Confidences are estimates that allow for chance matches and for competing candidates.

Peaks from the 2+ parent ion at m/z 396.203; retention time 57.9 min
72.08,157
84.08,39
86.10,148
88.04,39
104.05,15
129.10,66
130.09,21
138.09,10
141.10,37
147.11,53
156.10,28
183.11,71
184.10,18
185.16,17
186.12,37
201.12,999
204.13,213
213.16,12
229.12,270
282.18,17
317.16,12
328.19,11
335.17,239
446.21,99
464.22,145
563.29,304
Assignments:
147.11  y1 +K
204.13  y2 +G
335.17  y3 +M
464.22  y4 +E
563.29  y5 +V
229.12  b2 +DL
328.19  b3 +V
129.10  y1-H2O
130.09  y1-NH3
186.12  y2-H2O
317.16  y3-H2O
446.21  y4-H2O
88.04  a1
201.12  a2
185.16  LV-CO internal
213.16  LV internal
72.08  immonium V
84.08  immonium K-NH3
86.10  immonium L/I
104.05  immonium M
Peptide matches: {"DLVEMGK": "confident"}
Mods: none | Elemental formula: C33H58N8O12S | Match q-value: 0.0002 | Observed mass: 790.391 Da | Residues whose order the peaks leave open: D1-L2

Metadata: Organism: Arabidopsis thaliana. Sample details: material: seedlings; time: 8 days growth, 6 h biotin labelling; medium: liquid medium; extract: streptavidin-purified biotinylated proteins, on-bead trypsin digest. Digest: trypsin. The instrument used was Q Exactive Plus.